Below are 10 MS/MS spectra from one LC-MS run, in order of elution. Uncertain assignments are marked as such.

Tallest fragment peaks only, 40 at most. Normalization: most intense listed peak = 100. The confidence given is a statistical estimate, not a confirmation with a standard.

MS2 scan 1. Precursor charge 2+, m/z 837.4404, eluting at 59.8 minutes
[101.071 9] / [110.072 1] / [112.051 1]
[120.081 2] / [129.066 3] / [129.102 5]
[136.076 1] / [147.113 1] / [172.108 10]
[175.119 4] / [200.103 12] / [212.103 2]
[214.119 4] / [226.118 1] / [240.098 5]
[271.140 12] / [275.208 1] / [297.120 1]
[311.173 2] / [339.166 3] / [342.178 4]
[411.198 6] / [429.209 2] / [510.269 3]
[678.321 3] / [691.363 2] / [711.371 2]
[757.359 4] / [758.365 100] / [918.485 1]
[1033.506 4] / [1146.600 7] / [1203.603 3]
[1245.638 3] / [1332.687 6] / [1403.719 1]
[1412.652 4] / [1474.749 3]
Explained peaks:
- y1, 147.113
- y2, 275.208
- y6, 691.363
- y8, 918.485
- y10, 1146.600
- b1, 129.066
- b2, 200.103
- b3, 271.140
- b4, 342.178
- b5, 429.209
- y1-H2O, 129.102
- b5-H2O, 411.198
- b6-H2O, 510.269
- a1, 101.071
- a2, 172.108
- internal-AAA, 214.119
Proposed peptides:
  (cam)-AAAASVLDVQEATDKK - 85%
Modified residues: carbamidomethylation on the N-terminus | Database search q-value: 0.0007 | Stretches of unproven order: L7-D8, V9-Q10, E11-D14

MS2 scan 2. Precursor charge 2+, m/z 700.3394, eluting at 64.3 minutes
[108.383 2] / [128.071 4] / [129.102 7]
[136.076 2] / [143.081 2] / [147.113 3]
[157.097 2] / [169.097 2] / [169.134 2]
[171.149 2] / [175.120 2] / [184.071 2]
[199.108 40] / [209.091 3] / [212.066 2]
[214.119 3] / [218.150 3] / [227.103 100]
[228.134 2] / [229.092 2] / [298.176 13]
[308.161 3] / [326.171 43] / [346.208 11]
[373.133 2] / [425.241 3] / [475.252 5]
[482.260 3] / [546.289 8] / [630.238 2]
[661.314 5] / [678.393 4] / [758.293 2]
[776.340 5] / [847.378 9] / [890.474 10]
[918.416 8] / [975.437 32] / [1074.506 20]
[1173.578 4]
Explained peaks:
- y1, 147.113
- y2, 218.150
- y4, 346.208
- y5, 475.252
- y6, 546.289
- y7, 661.314
- y8, 776.340
- y9, 847.378
- y10, 918.416
- y11, 975.437
- y12, 1074.506
- y13, 1173.578
- b2, 227.103
- b3, 326.171
- b4, 425.241
- b5, 482.260
- y1-H2O, 129.102
- b2-H2O, 209.091
- b3-H2O, 308.161
- a1, 128.071
- a2, 199.108
- a3, 298.176
- internal-AA, 143.081
- internal-VG, 157.097
- internal-VGA, 228.134
- internal-AADD, 373.133
Proposed peptides:
  (+26)-EAVVGAADDAEGAAK - 90%
Modified residues: an acetaldehyde adduct on the N-terminus | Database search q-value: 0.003 | Stretches of unproven order: E1-A2, G12-A13

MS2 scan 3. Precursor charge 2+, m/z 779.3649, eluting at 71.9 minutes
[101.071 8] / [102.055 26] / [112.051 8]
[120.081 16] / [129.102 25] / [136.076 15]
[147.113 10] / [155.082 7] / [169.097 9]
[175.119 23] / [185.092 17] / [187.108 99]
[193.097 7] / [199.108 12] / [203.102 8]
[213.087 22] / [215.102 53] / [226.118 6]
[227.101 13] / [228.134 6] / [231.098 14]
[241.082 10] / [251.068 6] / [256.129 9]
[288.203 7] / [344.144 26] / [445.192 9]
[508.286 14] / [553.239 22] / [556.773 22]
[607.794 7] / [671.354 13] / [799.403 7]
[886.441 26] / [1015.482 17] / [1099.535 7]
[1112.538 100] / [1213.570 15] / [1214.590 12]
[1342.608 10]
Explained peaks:
- y1, 175.119
- y2, 288.203
- y4, 508.286
- y5, 671.354
- y6, 799.403
- y7, 886.441
- y8, 1015.482
- y9, 1112.538
- y9^2, 556.773
- b2, 215.102
- b3, 344.144
- b4, 445.192
- a2, 187.108
- internal-TP, 199.108
- internal-ET-CO, 203.102
- internal-ET-H2O, 213.087
- internal-PE, 227.101
- internal-ET, 231.098
- immonium Q, 101.071
- immonium E, 102.055
- immonium Y, 136.076
Proposed peptides:
  DVETPESQYGYIR selected as M+1 - 99%
Modified residues: none | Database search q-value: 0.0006 | Stretches of unproven order: D1-V2, G10-Y11

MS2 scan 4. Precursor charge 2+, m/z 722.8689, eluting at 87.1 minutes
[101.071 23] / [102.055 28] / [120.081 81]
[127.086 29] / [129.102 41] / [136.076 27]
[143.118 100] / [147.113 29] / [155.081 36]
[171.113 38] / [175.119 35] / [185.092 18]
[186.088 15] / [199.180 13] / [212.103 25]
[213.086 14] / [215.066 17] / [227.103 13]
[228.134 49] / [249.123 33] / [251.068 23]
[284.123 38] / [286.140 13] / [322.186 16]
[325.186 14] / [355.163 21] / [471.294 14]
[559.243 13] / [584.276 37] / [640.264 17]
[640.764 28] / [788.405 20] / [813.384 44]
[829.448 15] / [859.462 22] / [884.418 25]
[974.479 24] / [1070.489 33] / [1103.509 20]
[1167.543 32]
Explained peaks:
- y1, 147.113
- y9, 974.479
- y10, 1103.509
- b2, 171.113
- b3, 228.134
- y1-H2O, 129.102
- a2, 143.118
- immonium Q, 101.071
- immonium E, 102.055
Proposed peptides:
  GIGLEDAGVQLDEK selected as M+1 - 99%
Modified residues: none | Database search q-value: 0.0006 | Stretches of unproven order: G1-I2, D6-E13

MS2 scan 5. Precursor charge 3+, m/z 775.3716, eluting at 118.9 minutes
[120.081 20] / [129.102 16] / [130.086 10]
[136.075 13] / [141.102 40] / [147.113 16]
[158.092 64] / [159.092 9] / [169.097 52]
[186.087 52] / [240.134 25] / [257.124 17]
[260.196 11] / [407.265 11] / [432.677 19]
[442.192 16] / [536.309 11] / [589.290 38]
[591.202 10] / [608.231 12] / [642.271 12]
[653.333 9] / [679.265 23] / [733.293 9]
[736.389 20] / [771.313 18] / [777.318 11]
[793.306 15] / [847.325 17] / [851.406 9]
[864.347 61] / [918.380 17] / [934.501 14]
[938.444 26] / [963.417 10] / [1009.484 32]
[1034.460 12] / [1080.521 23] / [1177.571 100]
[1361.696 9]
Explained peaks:
- y1, 147.113
- y2, 260.196
- y3, 407.265
- y4, 536.309
- y6, 736.389
- y7, 851.406
- y8, 938.444
- y9, 1009.484
- y10, 1080.521
- y11, 1177.571
- y11^2, 589.290
- y13, 1361.696
- b2, 186.087
- b3, 257.124
- b7, 679.265
- b8, 793.306
- b9, 864.347
- b10, 963.417
- b11, 1034.460
- y1-H2O, 129.102
- y1-NH3, 130.086
- b9-NH3, 847.325
- a2, 158.092
- internal-PA-CO, 141.102
- internal-PA, 169.097
- internal-PAA, 240.134
- internal-PAASD, 442.192
- immonium F, 120.081
- immonium Y, 136.075
Proposed peptides:
  (cam)-GAASGYDNAVALPAASDAEEFLK - 70%

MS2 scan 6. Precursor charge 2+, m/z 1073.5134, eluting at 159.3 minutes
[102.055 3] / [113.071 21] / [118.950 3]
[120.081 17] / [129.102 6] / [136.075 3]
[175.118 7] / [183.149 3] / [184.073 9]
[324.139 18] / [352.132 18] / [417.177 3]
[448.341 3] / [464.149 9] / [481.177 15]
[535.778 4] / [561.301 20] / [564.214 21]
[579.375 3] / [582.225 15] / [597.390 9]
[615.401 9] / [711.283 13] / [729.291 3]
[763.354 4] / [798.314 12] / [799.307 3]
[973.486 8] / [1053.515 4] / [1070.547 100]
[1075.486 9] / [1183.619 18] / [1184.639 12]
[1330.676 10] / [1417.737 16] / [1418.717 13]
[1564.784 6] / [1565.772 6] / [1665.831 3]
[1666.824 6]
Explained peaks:
- y1, 175.118
- y5, 561.301
- y7, 763.354
- y9, 973.486
- y10, 1070.547
- y10^2, 535.778
- y11, 1183.619
- y12, 1330.676
- y13, 1417.737
- y14, 1564.784
- y15, 1665.831
- b2, 352.132
- b3, 481.177
- b4, 582.225
- b5, 729.291
- y10-NH3, 1053.515
- b3-CH4SO, 417.177
- b4-H2O, 564.214
- b5-H2O, 711.283
- b6-H2O, 798.314
- a2, 324.139
- immonium E, 102.055
- immonium F, 120.081
- y15+i, 1666.824
Proposed peptides:
  (cam)-M(ox)FETFSFLPPLSDGEISR - 75%

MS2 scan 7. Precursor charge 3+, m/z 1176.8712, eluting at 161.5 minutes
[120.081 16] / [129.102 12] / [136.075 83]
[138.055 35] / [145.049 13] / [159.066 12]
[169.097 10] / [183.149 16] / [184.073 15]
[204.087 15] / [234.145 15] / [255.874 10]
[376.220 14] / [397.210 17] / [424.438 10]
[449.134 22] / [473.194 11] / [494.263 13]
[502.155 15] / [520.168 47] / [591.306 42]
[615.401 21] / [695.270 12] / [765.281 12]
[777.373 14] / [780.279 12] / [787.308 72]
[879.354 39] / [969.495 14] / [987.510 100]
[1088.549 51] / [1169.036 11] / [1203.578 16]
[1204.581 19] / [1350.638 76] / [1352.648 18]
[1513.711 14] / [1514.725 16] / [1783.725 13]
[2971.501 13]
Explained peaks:
- y2, 234.145
- y4, 376.220
- y6, 591.306
- y8, 777.373
- y10, 987.510
- y10^2, 494.263
- y11, 1088.549
- y12, 1203.578
- y13, 1350.638
- y14, 1513.711
- b4, 449.134
- b5, 520.168
- b7, 780.279
- b8, 879.354
- y1-H2O, 129.102
- y10-H2O, 969.495
- b5-H2O, 502.155
- internal-AP, 169.097
- internal-PIAD, 397.210
- immonium F, 120.081
- immonium Y, 136.075
- y12+i, 1204.581
- y14+i, 1514.725
Proposed peptides:
  M(ox)EGDAPYVTDNSNYIVDLYFDTPIADSQAASK selected as M+2 - 90%
Modified residues: oxidation on M1 | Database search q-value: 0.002 | Stretches of unproven order: M1-D4, P6-Y7, T9-L18, P23-I24, A25-D26, S27-Q28, S31-K32

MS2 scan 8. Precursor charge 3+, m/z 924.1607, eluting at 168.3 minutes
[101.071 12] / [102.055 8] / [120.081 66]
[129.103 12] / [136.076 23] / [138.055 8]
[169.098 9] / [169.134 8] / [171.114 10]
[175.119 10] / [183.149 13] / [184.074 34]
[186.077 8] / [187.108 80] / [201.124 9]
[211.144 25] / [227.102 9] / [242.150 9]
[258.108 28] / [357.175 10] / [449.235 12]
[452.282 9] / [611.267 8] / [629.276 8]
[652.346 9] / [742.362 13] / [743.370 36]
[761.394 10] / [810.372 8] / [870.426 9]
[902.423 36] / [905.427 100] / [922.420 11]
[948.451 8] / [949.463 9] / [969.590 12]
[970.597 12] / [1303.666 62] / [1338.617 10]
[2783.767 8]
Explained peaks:
- y4, 449.235
- y12, 1303.666
- y12^2, 652.346
- b8, 902.423
- y1-H2O, 129.103
- a2, 187.108
- internal-LGA, 242.150
- internal-VQE, 357.175
- internal-PEDTSV, 629.276
- immonium Q, 101.071
- immonium E, 102.055
Proposed peptides:
  DVQEM(ox)LGIPLLGAIPEDTSVIISTNK selected as M+1 - 60%

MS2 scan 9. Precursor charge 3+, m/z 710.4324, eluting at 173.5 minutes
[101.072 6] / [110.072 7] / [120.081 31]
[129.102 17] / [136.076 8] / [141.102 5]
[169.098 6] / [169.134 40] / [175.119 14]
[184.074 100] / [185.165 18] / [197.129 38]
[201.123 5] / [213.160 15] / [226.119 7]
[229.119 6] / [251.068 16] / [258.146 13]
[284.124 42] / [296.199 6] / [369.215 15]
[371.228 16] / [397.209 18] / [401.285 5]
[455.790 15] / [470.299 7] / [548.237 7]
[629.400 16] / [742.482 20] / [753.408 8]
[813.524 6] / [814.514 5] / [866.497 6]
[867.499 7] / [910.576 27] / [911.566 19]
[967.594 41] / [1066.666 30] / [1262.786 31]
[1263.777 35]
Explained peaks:
- y1, 175.119
- y3, 401.285
- y5, 629.400
- y6, 742.482
- y7, 813.524
- y8, 910.576
- y8^2, 455.790
- y9, 967.594
- y10, 1066.666
- y12, 1262.786
- b2, 213.160
- b4, 371.228
- b5, 470.299
- b8, 753.408
- b9, 866.497
- b3-H2O, 296.199
- a2, 185.165
- internal-GPA, 226.119
- internal-VTG, 258.146
- internal-PDA, 284.124
- internal-PDAI, 397.209
- b9+i, 867.499
Proposed peptides:
  IVTGVPDAIPVVGPALVELLR selected as M+1 - 99%
Modified residues: none | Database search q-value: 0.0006 | Stretches of unproven order: I1-V2, T3-G4, P6-A8, P10-V11, V17-E18

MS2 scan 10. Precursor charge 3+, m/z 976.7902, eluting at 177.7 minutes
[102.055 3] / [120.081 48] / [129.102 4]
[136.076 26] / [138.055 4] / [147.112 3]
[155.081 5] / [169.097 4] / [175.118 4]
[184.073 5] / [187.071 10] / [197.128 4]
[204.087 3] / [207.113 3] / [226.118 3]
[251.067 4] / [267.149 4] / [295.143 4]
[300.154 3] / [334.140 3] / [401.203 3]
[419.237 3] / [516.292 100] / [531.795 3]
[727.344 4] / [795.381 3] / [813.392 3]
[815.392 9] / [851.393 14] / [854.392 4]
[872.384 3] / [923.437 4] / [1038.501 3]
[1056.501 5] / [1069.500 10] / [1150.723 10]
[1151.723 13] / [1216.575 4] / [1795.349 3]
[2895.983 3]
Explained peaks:
- y1, 175.118
- y3, 419.237
- y4, 516.292
- y7, 851.393
- y9, 1069.500
- y10, 1216.575
- y15^2, 854.392
- b4, 401.203
- b8, 815.392
- b9, 872.384
- b11, 1056.501
- b2-H2O, 197.128
- b11-H2O, 1038.501
- internal-DA, 187.071
- internal-FF-CO, 267.149
- internal-FF, 295.143
- internal-DAL, 300.154
- internal-GEF, 334.140
- immonium E, 102.055
- immonium F, 120.081
- immonium Y, 136.076
Proposed peptides:
  LTDALDDAGLAYASGEFFFAGYDPPFR selected as M+2 - 90%
Modified residues: none | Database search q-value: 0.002 | Stretches of unproven order: L1-A4, L5-A8, L10-A11, A13-F17, F19-A20, G21-D23, P25-F26

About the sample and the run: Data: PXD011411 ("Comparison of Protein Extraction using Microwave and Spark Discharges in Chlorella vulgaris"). The sample under study is from Chlorella vulgaris. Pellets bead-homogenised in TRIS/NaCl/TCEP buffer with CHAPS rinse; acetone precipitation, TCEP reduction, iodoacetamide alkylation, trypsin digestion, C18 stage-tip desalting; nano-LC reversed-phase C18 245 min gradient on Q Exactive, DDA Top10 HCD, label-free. Sample details: material: whole cells; treatment: spark discharge; extract: pellet; time: directly processed. Proteins were cut into peptides with trypsin. Tandem mass spectra were obtained on Q Exactive by means of HCD fragmentation.